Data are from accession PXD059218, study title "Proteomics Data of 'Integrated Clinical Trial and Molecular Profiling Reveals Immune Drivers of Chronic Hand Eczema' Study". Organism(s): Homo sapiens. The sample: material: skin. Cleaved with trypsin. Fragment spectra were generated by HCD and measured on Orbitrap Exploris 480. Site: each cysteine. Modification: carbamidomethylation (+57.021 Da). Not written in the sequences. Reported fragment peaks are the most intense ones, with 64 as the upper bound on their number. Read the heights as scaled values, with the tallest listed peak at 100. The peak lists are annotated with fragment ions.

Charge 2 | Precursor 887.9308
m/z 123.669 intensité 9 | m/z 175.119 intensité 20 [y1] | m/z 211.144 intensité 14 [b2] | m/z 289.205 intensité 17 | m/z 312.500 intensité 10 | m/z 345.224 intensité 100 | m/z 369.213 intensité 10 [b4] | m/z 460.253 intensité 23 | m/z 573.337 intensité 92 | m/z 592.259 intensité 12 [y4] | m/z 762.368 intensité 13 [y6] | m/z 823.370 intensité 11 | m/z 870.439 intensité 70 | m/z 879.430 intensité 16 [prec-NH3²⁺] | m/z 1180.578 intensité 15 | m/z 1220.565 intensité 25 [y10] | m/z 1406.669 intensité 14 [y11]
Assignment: PLASWTTQQGIQECR
Confidence in the match: fairly confident
Alternatives: none
Modifications: only the fixed ones; Chemical formula: C75H119N23O25S; Precursor mass error: +0.1 ppm; Matched intensity: 26%; Bond coverage: 6 of 14; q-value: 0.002; Taxon: Homo sapiens; Neutral mass: 1773.847 Da; Stretches of unproven order: P1-L2, A3-S4, T6-Q9, G10-I11, Q12-C14